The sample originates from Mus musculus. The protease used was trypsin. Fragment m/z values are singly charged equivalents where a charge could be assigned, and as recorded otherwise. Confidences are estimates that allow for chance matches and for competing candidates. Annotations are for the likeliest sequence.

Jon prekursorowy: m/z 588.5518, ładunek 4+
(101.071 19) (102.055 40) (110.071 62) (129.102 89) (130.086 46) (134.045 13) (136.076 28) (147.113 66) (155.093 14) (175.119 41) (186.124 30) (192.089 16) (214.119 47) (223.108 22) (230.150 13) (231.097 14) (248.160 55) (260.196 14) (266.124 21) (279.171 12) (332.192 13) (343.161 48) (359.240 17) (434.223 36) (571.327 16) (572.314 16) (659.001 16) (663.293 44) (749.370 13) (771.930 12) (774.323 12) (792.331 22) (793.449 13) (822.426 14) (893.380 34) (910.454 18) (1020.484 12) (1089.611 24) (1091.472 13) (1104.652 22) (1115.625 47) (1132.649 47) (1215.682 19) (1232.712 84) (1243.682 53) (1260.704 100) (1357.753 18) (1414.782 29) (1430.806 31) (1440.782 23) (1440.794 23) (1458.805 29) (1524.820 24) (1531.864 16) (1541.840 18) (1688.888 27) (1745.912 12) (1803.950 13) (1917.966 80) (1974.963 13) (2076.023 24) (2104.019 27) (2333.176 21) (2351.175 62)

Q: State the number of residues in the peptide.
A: Number of residues: 21.

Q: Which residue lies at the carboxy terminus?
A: Residue: lysine (K).

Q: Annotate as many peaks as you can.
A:
101.071,imm. Q
102.055,imm. E
129.102,y(1)-H2O+
130.086,y(1)-NH3+
147.113,y(1)+
230.150,y(2)-H2O+
231.097,int(TE)
248.160,y(2)+
266.124,y(5)-H2O++
279.171,b(4)++
434.223,y(4)+
659.001,b(18)+++
663.293,y(7)+
774.323,y(8)-H2O+
792.331,y(8)+
793.449,b(6)-NH3+
893.380,y(9)+
1091.472,y(11)+
1104.652,a(9)+
1115.625,b(9)-NH3+
1132.649,b(9)+
1232.712,a(10)+
1243.682,b(10)-NH3+
1260.704,b(10)+
1357.753,b(11)+
1430.806,a(12)+
1440.794,b(12)-H2O+
1458.805,b(12)+
1541.840,b(13)-H2O+
1688.888,b(14)+
1745.912,b(15)+
1917.966,b(17)+
1974.963,b(18)+
2076.023,a(19)+
2104.019,b(19)+
2351.175,precursor+

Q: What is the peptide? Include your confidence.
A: RPFRPRPPQQPTTEGGDGETK (prob. 99%)

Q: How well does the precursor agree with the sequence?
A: The computed m/z is 588.5517; the error is therefore +0.1 ppm.